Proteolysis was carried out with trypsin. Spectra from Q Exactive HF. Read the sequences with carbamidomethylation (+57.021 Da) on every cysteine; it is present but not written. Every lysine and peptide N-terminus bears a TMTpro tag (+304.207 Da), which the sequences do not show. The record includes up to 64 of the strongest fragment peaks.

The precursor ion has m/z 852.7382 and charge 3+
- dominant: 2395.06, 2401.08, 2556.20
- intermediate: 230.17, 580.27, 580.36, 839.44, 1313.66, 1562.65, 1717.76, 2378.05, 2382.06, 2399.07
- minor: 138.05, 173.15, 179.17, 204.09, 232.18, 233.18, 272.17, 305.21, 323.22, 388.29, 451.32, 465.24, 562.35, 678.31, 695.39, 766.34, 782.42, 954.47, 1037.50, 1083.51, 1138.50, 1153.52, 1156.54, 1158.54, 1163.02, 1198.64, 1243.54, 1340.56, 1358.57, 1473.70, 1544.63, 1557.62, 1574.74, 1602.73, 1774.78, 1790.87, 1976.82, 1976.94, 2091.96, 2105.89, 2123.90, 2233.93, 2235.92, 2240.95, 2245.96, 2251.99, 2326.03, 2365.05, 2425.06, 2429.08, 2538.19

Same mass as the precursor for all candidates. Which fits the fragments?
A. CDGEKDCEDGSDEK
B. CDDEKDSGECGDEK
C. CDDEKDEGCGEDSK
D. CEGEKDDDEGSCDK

CDGEKDCEDGSDEK (A). b and y ions matched: 22 for A, 9 for B, 10 for C and 4 for D.

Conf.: almost certain
Identified fragments: 451.32 is y1 | 580.36 is y2 | 695.39 is y3 | 782.42 is y4 | 839.44 is y5 | 954.47 is y6 | 1083.51 is y7 | 1243.54 is y8 | 1358.57 is y9 | 1790.87 is y10 | 1976.94 is y12 | 2091.96 is y13 | 465.24 is b1 | 580.27 is b2 | 766.34 is b4 | 1198.64 is b5 | 1313.66 is b6 | 1473.70 is b7 | 1602.73 is b8 | 1717.76 is b9 | 1774.78 is b10 | 2105.89 is b13 | 562.35 is y2-H2O | 1340.56 is y9-H2O | 1574.74 is a8 | 2556.20 is precursor | 305.21 is tag ion